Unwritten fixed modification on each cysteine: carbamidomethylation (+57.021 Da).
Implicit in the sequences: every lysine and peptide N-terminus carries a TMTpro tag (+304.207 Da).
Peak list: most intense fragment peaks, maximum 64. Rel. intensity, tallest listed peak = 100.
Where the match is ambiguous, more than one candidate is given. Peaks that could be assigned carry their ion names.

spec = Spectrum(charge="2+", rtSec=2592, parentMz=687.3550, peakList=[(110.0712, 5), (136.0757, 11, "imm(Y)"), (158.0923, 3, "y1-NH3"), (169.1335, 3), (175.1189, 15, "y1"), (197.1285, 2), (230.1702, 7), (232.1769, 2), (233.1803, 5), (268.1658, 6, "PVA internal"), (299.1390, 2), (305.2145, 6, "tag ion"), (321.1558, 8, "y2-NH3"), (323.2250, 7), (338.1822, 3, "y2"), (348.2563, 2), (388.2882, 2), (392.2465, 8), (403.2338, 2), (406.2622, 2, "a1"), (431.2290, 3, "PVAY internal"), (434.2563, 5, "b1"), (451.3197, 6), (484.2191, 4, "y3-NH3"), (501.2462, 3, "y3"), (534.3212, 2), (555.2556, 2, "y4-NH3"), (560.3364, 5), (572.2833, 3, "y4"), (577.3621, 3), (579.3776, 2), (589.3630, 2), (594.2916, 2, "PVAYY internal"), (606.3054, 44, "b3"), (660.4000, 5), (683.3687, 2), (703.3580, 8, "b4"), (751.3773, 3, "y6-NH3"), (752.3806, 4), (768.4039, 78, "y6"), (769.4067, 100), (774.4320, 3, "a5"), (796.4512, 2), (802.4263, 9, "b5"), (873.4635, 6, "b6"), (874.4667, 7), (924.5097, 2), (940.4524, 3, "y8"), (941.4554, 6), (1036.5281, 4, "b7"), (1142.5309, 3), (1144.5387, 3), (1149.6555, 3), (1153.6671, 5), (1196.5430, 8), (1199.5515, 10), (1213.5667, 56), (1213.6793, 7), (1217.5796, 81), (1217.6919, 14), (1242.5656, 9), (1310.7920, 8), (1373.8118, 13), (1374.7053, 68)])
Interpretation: EGDPVAYYR
Estimated probability: 0.99
Alternatives: none close
PTMs: only the fixed ones
Elemental formula: C56[13C]7H93N13[15N]2O19
Monoisotopic mass: 1372.6948 Da
Mass error: +0.5 ppm
Share of listed intensity explained: 33%
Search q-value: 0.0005
Source protein: SLIT and NTRK-like family, member 2 (Slitrk2, D3ZK41)
Organism: Rattus norvegicus
Measured neutral mass: 1372.695 Da
Order taken from the database: G2-D3

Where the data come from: The sample was prepared from Rattus norvegicus. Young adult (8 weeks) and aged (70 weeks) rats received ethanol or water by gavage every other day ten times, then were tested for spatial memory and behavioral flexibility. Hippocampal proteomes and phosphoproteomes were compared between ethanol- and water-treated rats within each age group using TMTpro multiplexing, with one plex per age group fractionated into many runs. Experimental condition: material: hippocampus; time: aged (70 weeks old at start); tmt mix: ethanol gavage and water gavage rats; fraction: 13. Protein digestion was performed with trypsin. Measurements were performed with Q Exactive HF as the instrument.